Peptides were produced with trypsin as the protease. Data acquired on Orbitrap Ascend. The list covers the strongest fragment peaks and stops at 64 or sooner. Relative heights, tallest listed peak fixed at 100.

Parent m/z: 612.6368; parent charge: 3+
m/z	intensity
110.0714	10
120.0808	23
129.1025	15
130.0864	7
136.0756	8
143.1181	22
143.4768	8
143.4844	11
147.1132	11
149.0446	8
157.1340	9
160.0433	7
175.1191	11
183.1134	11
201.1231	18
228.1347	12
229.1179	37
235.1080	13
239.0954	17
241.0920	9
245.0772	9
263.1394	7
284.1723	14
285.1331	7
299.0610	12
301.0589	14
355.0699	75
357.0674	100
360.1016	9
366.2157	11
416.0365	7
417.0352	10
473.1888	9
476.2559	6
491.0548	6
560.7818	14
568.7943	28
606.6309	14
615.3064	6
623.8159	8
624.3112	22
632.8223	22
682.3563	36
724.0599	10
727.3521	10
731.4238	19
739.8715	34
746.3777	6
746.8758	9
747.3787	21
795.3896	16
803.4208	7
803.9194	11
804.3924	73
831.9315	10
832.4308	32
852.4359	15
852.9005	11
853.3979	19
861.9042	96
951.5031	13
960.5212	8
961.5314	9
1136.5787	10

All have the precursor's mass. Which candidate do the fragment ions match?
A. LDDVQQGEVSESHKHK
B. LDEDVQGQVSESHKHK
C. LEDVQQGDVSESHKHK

Choice B (LDEDVQGQVSESHKHK). In terms of matched b and y ions, the counts are 9 for A, 14 for B and 7 for C.

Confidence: 0.99
Assigned peaks: {"imm(H)": 110.0714, "y1-H2O": 129.1025, "y1-NH3": 130.0864, "y1": 147.1132, "a2": 201.1231, "VQ internal": 228.1347, "b2": 229.1179, "DE internal": 245.0772, "y2": 284.1723, "DED internal": 360.1016, "b4": 473.1888, "y8++": 476.2559, "y10++": 568.7943, "prec-H2O+++": 606.6309, "y11-H2O++": 623.8159, "y11-NH3++": 624.3112, "y11++": 632.8223, "y12++": 682.3563, "y13++": 739.8715, "y14-H2O++": 795.3896, "y14++": 804.3924, "y7": 852.4359, "y15-H2O++": 852.9005, "y15-NH3++": 853.3979, "y15++": 861.9042, "y8": 951.5031, "y10": 1136.5787}